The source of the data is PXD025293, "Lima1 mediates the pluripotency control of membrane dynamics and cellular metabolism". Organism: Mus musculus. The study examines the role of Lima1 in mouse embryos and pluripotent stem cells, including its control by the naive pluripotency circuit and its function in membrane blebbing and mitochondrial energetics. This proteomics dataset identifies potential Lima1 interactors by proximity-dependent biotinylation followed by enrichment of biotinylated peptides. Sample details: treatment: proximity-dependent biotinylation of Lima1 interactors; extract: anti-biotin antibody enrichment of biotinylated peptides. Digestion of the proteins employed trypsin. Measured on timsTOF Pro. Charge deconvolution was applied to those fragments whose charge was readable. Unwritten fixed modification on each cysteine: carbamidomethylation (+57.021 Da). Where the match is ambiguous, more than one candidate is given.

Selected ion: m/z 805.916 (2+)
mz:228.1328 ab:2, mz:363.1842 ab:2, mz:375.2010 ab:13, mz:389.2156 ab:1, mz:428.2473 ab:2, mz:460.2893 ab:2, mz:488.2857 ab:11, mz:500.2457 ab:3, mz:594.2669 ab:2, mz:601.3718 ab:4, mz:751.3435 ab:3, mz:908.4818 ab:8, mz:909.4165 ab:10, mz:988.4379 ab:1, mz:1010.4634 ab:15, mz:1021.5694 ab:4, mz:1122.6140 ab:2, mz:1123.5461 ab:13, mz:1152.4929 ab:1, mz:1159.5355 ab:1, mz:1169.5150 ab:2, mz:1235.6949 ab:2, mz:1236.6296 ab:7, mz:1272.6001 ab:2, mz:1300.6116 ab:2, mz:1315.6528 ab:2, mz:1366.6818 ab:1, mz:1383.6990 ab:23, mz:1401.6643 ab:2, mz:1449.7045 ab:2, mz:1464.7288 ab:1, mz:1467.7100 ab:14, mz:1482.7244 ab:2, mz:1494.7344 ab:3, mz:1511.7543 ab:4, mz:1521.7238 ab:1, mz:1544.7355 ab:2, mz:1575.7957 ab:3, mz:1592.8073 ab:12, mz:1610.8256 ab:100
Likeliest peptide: VQFIITGTNHHSEK
ID confidence: 0.99
Mods: none | Formula: C71H111N21O22 | Monoisotopic mass: 1609.8213 Da | Explained intensity: 76% | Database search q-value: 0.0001 | Source protein: Protein arginine N-methyltransferase 5 (Prmt5, Q8CIG8) | Residues: 262-275 | Taxon: Mus musculus | Neutral mass: 1609.817 Da
Labelled peaks: b2 (228.1328) | y3 (363.1842) | b3 (375.2010) | int QFI (389.2156) | a4 (460.2893) | b4 (488.2857) | y4 (500.2457) | b5 (601.3718) | y6 (751.3435) | y8 (909.4165) | y9 (1010.4634) | y10 (1123.5461) | y11 (1236.6296) | y12-NH3 (1366.6818) | y12 (1383.6990) | b13 (1464.7288) | y13-NH3 (1494.7344) | y13 (1511.7543) | precursor (1610.8256)